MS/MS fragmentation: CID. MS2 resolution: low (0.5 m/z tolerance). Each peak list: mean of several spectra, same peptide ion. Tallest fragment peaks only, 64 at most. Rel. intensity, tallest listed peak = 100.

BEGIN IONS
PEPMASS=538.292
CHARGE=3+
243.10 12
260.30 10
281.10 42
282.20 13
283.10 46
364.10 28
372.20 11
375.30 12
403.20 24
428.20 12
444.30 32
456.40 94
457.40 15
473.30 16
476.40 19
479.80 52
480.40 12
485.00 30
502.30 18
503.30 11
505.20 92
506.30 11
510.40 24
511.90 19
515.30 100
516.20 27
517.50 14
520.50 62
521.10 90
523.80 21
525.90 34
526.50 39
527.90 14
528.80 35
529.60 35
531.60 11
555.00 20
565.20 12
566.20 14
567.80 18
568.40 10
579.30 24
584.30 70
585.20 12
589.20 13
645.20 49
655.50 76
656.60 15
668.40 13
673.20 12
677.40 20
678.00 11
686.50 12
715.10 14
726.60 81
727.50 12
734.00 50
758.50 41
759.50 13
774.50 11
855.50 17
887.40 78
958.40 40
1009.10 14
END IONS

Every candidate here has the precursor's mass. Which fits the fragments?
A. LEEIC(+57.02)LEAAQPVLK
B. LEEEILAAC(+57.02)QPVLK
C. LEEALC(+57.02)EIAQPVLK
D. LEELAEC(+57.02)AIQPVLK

Candidate A, LEEIC(+57.02)LEAAQPVLK. b and y ions matched to peaks: 16 for A, 6 for B, 8 for C and 8 for D.

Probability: 0.99
What each peak is: 260.30 -> y2, 456.40 -> y4, 584.30 -> y5, 655.50 -> y6, 726.60 -> y7, 364.10 -> y7²⁺, 855.50 -> y8, 428.20 -> y8²⁺, 485.00 -> y9²⁺, 565.20 -> y10²⁺, 243.10 -> b2, 372.20 -> b3, 645.20 -> b5, 758.50 -> b6, 887.40 -> b7, 444.30 -> b7²⁺, 958.40 -> b8, 479.80 -> b8²⁺, 515.30 -> b9²⁺, 579.30 -> b10²⁺, 734.00 -> b13²⁺, 668.40 -> b12-H2O²⁺, 457.40 -> y4 M+1, 585.20 -> y5 M+1, 656.60 -> y6 M+1, 727.50 -> y7 M+1, 759.50 -> b6 M+1